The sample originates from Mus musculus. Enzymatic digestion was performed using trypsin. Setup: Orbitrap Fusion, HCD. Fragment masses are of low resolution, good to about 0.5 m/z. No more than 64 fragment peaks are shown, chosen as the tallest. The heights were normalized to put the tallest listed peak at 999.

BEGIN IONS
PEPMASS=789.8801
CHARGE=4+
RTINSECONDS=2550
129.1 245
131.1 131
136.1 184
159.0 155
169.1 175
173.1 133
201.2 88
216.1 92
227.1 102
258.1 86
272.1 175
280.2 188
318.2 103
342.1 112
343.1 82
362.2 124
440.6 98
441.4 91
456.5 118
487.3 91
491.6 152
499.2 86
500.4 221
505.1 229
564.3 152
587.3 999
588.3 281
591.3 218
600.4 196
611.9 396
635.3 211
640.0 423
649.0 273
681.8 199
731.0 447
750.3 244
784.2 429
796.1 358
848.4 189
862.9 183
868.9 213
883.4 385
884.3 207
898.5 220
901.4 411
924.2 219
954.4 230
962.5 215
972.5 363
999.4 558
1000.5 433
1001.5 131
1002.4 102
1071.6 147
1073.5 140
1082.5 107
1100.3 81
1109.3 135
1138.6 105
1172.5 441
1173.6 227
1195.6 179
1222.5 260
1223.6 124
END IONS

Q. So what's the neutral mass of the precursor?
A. The m/z less the proton mass (1.00728), all multiplied by 4, is 3155.491 Da.

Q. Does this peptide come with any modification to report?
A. No reportable modification.

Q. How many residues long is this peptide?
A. 28 residues.

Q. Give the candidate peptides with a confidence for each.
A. SALVHRYLTGTYVQEESPEDMDAGGRFK [near certain, 99%]

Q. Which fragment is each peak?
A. 784.2 y14^2+, 611.9 y11^2+, 1222.5 y11, 129.1 y1-H2O, 750.3 y7, 635.3 y6, 600.4 b11^2+, 848.4 y15^2+, 136.1 imm(Y), 272.1 b3, 159.0 b2, 564.3 y5, 1109.3 y20^2+, 131.1 a2, 1223.6 y11 isotope, 1138.6 b20^2+, 318.2 y6^2+

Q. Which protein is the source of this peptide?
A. Arf-GAP with GTPase, ANK repeat and PH domain-containing protein 1 (Agap1, E9Q3K3), residues 333 to 360.

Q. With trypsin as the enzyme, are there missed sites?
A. The count is 2, after R6 and R26.